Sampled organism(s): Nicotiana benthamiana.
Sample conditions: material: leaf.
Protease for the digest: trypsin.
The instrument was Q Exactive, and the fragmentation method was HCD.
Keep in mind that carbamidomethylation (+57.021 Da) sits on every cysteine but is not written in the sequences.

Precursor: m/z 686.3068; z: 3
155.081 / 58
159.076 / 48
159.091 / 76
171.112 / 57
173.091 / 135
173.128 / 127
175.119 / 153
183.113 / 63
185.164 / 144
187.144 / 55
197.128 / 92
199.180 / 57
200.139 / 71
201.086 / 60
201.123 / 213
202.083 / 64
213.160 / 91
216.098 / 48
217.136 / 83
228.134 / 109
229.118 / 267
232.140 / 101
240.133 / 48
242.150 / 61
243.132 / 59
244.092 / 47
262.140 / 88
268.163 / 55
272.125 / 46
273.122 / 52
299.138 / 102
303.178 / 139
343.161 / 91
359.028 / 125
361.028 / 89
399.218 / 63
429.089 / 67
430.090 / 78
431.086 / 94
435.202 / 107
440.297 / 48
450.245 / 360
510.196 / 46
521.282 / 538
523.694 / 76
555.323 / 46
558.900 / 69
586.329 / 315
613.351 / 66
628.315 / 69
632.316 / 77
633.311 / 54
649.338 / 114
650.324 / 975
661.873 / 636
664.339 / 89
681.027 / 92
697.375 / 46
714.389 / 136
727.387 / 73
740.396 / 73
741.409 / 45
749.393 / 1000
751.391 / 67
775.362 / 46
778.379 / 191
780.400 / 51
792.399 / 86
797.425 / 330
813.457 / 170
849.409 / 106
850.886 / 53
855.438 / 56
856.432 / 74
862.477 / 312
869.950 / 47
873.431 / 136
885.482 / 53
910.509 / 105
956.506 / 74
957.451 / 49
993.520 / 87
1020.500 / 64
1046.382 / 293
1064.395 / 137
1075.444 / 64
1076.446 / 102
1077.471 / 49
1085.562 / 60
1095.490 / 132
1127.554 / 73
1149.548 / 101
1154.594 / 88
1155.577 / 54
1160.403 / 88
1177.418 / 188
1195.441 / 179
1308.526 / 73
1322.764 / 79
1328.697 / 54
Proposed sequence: VGDASNSCEGSMIVEAFAGR
Confidence in the match: 99%
Mass error: -0.2 ppm
Share of listed intensity explained: 38%
Order taken from the database: V1-D3, S5-S11
Fragment assignments:
m/z 175.12: y(1)
m/z 232.14: y(2)
m/z 244.09: GDA internal
m/z 272.13: b(3)
m/z 303.18: y(3)
m/z 343.16: b(4)
m/z 450.25: y(4)
m/z 521.28: y(5)
m/z 632.32: y(6)-H2O
m/z 650.32: y(6)
m/z 749.39: y(7)
m/z 862.48: y(8)
m/z 993.52: y(9)
m/z 1046.38: b(11)-H2O
m/z 1064.40: b(11)
m/z 1177.42: b(12)-H2O
m/z 1195.44: b(12)
m/z 1308.53: b(13)